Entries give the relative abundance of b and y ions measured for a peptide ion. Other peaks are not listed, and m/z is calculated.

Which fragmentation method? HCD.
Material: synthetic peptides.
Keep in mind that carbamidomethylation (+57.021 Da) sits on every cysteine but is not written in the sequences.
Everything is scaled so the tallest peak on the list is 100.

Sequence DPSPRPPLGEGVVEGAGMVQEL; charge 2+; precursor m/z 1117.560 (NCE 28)
BEGIN PEAKS
peak 132.102 I=21 "y1"
peak 213.087 I=8 "b2"
peak 261.145 I=7 "y2"
peak 300.119 I=6 "b3"
peak 389.203 I=50 "y3"
peak 488.271 I=18 "y4"
peak 552.278 I=5 "b11²⁺"
peak 553.273 I=22 "b5"
peak 601.812 I=6 "b12²⁺"
peak 619.312 I=4 "y5"
peak 650.326 I=4 "b6"
peak 651.346 I=10 "b13²⁺"
peak 676.333 I=11 "y6"
peak 715.867 I=9 "b14²⁺"
peak 744.378 I=20 "b15²⁺"
peak 747.378 I=4 "b7"
peak 779.897 I=32 "b16²⁺"
peak 804.392 I=21 "y8"
peak 808.407 I=100 "b17²⁺"
peak 860.462 I=22 "b8"
peak 873.928 I=57 "b18²⁺"
peak 923.462 I=47 "b19²⁺"
peak 933.435 I=18 "y9"
peak 968.004 I=39 "y19²⁺"
peak 987.491 I=40 "b20²⁺"
peak 1011.520 I=10 "y20²⁺"
peak 1032.503 I=8 "y10"
peak 1046.526 I=12 "b10"
peak 1052.012 I=45 "b21²⁺"
peak 1060.046 I=13 "y21²⁺"
peak 1103.548 I=5 "b11"
peak 1202.616 I=23 "b12"
peak 1301.685 I=29 "b13"
peak 1430.727 I=18 "b14"
peak 1558.786 I=4 "b16"
END PEAKS

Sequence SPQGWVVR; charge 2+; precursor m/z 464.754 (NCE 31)
BEGIN PEAKS
peak 175.119 I=18 "y1"
peak 185.092 I=16 "b2"
peak 274.187 I=16 "y2"
peak 280.171 I=3 "y4²⁺"
peak 313.151 I=4 "b3"
peak 370.172 I=3 "b4"
peak 372.711 I=1 "y6²⁺"
peak 373.256 I=16 "y3"
peak 421.238 I=43 "y7²⁺"
peak 559.335 I=17 "y4"
peak 616.357 I=100 "y5"
peak 744.415 I=49 "y6"
peak 841.468 I=3 "y7"
END PEAKS

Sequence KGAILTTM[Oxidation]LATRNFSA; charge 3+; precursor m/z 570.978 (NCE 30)
BEGIN PEAKS
peak 177.087 I=49 "y2"
peak 186.124 I=4 "b2"
peak 257.161 I=4 "b3"
peak 324.155 I=4 "y3"
peak 343.216 I=2 "b7²⁺"
peak 370.245 I=19 "b4"
peak 383.696 I=2 "y7²⁺"
peak 416.733 I=13 "b8²⁺"
peak 473.276 I=7 "b9²⁺"
peak 483.329 I=23 "b5"
peak 508.794 I=3 "b10²⁺"
peak 513.755 I=4 "y9²⁺"
peak 564.279 I=3 "y10²⁺"
peak 584.377 I=19 "b6"
peak 594.299 I=11 "y5"
peak 637.368 I=12 "b12²⁺"
peak 685.424 I=35 "b7"
peak 694.390 I=65 "b13²⁺"
peak 695.347 I=100 "y6"
peak 763.406 I=3 "y14²⁺"
peak 766.384 I=87 "y7"
peak 767.924 I=56 "b14²⁺"
peak 791.917 I=6 "y15²⁺"
peak 811.440 I=24 "b15²⁺"
peak 832.460 I=58 "b8"
peak 879.468 I=46 "y8"
peak 945.544 I=12 "b9"
peak 1026.504 I=5 "y9"
END PEAKS

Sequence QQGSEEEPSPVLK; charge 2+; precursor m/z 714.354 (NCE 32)
BEGIN PEAKS
peak 147.113 I=26 "y1"
peak 257.124 I=14 "b2"
peak 260.197 I=27 "y2"
peak 359.265 I=4 "y3"
peak 456.318 I=52 "y4"
peak 543.350 I=8 "y5"
peak 640.403 I=100 "y6"
peak 769.445 I=20 "y7"
peak 898.488 I=30 "y8"
peak 1027.531 I=17 "y9"
peak 1114.563 I=9 "y10"
peak 1171.584 I=46 "y11"
END PEAKS

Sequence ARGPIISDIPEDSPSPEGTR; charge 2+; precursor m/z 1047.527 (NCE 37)
BEGIN PEAKS
peak 175.119 I=17 "y1"
peak 228.146 I=15 "b2"
peak 276.167 I=2 "y2"
peak 285.167 I=5 "b3"
peak 333.188 I=28 "y3"
peak 495.304 I=4 "b5"
peak 559.283 I=9 "y5"
peak 586.265 I=2 "y11²⁺"
peak 608.388 I=4 "b6"
peak 646.315 I=2 "y6"
peak 695.420 I=3 "b7"
peak 743.368 I=10 "y7"
peak 800.378 I=9 "y15²⁺"
peak 810.447 I=96 "b8"
peak 830.400 I=100 "y8"
peak 923.531 I=12 "b9"
peak 945.427 I=9 "y9"
peak 1074.470 I=3 "y10"
peak 1149.626 I=7 "b11"
peak 1171.523 I=30 "y11"
peak 1264.653 I=49 "b12"
peak 1284.607 I=31 "y12"
peak 1351.685 I=4 "b13"
peak 1399.634 I=3 "y13"
peak 1486.666 I=10 "y14"
peak 1535.770 I=3 "b15"
peak 1599.750 I=3 "y15"
peak 1761.865 I=2 "b17"
peak 1809.886 I=2 "y17"
peak 1866.908 I=3 "y18"
END PEAKS

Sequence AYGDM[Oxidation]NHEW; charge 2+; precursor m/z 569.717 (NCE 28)
BEGIN PEAKS
peak 205.097 I=6 "y1"
peak 235.108 I=27 "b2"
peak 292.129 I=5 "b3"
peak 334.140 I=1 "y2"
peak 366.642 I=1 "y5²⁺"
peak 407.156 I=2 "b4"
peak 424.156 I=1 "y6²⁺"
peak 452.666 I=7 "y7²⁺"
peak 467.672 I=2 "b8²⁺"
peak 471.199 I=4 "y3"
peak 534.198 I=39 "y8²⁺"
peak 585.242 I=4 "y4"
peak 732.277 I=8 "y5"
peak 805.293 I=2 "b7"
peak 847.304 I=9 "y6"
peak 904.325 I=100 "y7"
peak 934.336 I=4 "b8"
peak 1067.389 I=3 "y8"
END PEAKS

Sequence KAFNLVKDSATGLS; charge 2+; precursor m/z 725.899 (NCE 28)
BEGIN PEAKS
peak 106.050 I=2 "y1"
peak 200.139 I=11 "b2"
peak 219.134 I=10 "y2"
peak 276.155 I=3 "y3"
peak 347.208 I=11 "b3"
peak 377.203 I=7 "y4"
peak 458.766 I=3 "b8²⁺"
peak 461.251 I=4 "b4"
peak 535.272 I=3 "y6"
peak 537.801 I=4 "b10²⁺"
peak 574.335 I=22 "b5"
peak 588.325 I=13 "b11²⁺"
peak 616.835 I=26 "b12²⁺"
peak 673.377 I=100 "b13²⁺"
peak 778.394 I=18 "y8"
peak 801.498 I=8 "b7"
peak 877.463 I=17 "y9"
peak 916.525 I=12 "b8"
peak 990.547 I=6 "y10"
peak 1003.557 I=7 "b9"
peak 1074.594 I=11 "b10"
peak 1104.589 I=8 "y11"
peak 1175.642 I=7 "b11"
peak 1232.663 I=12 "b12"
peak 1251.658 I=10 "y12"
peak 1322.695 I=6 "y13"
END PEAKS

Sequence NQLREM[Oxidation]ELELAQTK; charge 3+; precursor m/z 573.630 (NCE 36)
BEGIN PEAKS
peak 147.113 I=46 "y1"
peak 243.109 I=43 "b2"
peak 248.160 I=84 "y2"
peak 376.219 I=27 "y3"
peak 447.256 I=86 "y4"
peak 459.211 I=4 "b7²⁺"
peak 512.294 I=5 "b4"
peak 560.340 I=89 "y5"
peak 641.337 I=6 "b5"
peak 682.348 I=18 "y11²⁺"
peak 689.383 I=100 "y6"
peak 738.890 I=36 "y12²⁺"
peak 802.467 I=24 "y7"
peak 917.415 I=53 "b7"
peak 931.509 I=10 "y8"
peak 1030.499 I=11 "b8"
END PEAKS

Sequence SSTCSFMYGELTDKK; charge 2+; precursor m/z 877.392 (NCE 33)
BEGIN PEAKS
peak 147.113 I=22 "y1"
peak 175.071 I=17 "b2"
peak 275.208 I=59 "y2"
peak 276.119 I=12 "b3"
peak 390.235 I=23 "y3"
peak 436.150 I=6 "b4"
peak 491.282 I=33 "y4"
peak 604.366 I=33 "y5"
peak 616.305 I=5 "y10²⁺"
peak 659.821 I=5 "y11²⁺"
peak 670.250 I=9 "b6"
peak 733.409 I=11 "y6"
peak 739.836 I=13 "y12²⁺"
peak 790.430 I=87 "y7"
peak 801.291 I=5 "b7"
peak 833.876 I=6 "y14²⁺"
peak 953.494 I=100 "y8"
peak 964.354 I=5 "b8"
peak 1084.534 I=85 "y9"
peak 1231.603 I=50 "y10"
peak 1318.635 I=63 "y11"
peak 1478.665 I=21 "y12"
peak 1579.713 I=7 "y13"
END PEAKS